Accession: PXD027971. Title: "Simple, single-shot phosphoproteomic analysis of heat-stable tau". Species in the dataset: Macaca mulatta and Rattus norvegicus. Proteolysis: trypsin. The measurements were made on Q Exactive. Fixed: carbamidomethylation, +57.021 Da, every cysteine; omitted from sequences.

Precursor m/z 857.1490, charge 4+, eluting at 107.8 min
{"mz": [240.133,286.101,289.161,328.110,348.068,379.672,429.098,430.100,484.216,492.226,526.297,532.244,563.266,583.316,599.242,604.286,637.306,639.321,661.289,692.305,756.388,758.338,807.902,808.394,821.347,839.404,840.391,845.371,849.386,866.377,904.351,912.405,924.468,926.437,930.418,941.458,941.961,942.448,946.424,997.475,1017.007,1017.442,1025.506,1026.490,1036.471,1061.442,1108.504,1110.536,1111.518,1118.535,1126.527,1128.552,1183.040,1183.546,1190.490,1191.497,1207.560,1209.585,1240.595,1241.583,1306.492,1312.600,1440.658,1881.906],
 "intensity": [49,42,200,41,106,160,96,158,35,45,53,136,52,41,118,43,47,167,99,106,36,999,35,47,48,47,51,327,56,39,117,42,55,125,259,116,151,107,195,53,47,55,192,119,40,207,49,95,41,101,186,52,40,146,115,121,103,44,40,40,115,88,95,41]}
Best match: ETSPTREEPVGEQKELAPAWEDTSPEQDNR
Probability correct: 99%
Other candidates: -
Elemental formula: C143H221N41O57
Monoisotopic mass: 3424.5655 Da
Share of listed intensity explained: 66%
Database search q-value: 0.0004
Order not fixed by the main ion series: E1-E8, P9-V10, K14-E15, P18-A19, Q27-D28, N29-R30
Fragment matches: 289.161 is y2, 532.244 is y4, 661.289 is y5, 758.338 is y6, 379.672 is y6 2+, 845.371 is y7, 946.424 is y8, 1061.442 is y9, 1190.490 is y10, 930.418 is b8, 1126.527 is b10, 1183.546 is b11, 1312.600 is b12, 1440.658 is b13, 849.386 is b15 2+, 604.286 is b16 3+, 1881.906 is b17, 941.458 is b17 2+, 1025.506 is b19 2+, 1118.535 is b20 2+, 1183.040 is b21 2+, 1240.595 is b22 2+, 912.405 is b8-H2O, 1108.504 is b10-H2O, 840.391 is b15-H2O 2+, 1017.007 is b19-NH3 2+, 240.133 is APA internal, 484.216 is PAWE internal, 599.242 is PAWED internal, 941.961 is b17 2+ M+1, 1191.497 is y10 M+1